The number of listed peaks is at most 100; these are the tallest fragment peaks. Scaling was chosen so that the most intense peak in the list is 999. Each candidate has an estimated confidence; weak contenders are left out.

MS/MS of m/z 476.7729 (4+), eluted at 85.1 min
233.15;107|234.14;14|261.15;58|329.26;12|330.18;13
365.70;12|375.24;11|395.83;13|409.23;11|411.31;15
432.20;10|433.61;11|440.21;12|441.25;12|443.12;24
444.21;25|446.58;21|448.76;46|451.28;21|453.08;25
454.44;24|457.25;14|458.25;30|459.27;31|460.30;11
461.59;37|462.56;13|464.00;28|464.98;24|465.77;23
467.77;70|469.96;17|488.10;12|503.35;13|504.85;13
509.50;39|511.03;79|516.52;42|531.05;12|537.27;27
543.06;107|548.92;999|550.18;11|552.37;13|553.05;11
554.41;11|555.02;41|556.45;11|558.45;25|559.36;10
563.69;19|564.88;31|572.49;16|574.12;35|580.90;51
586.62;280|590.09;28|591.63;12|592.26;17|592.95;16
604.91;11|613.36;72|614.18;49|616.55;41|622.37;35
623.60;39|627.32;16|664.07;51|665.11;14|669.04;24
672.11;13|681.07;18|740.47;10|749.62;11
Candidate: FLNQRVEINSSIKVEK (0.99)
Mods: none | Elemental formula: C84H142N24O26 | Theoretical neutral mass: 1903.0527 Da | Precursor error: +5.1 ppm | Matched intensity: 53% | Cleavages seen: 4 of 15 | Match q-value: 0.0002 | Observed mass: 1903.062 Da | Stretches of unproven order: F1-L2, N3-R5, V6-E7, I8-S11, I12-K16
Fragment ions: a2 233.15, b2 261.15, y9++ 509.50, y14-H2O+++ or y14-NH3+++ 543.06, y14+++ or b9-H2O++ 548.92, y15+++ or b15+++ 586.62, y5 616.55, y11++ 623.60

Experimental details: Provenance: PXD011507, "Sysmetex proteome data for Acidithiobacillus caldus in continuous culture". The sample is from Acidithiobacillus caldus. Sample conditions: strain: DSM 8584; genome: GCF_000175575.2; setting: axenic continuous culture, 38 °C; medium: Mackintosh basal salt medium with 5 mM potassium tetrathionate, pH 2.0. The enzyme used for digestion was trypsin. Acquisition: CID on LTQ Orbitrap Elite. Fragments were measured at unit resolution, so match them within 0.5 m/z.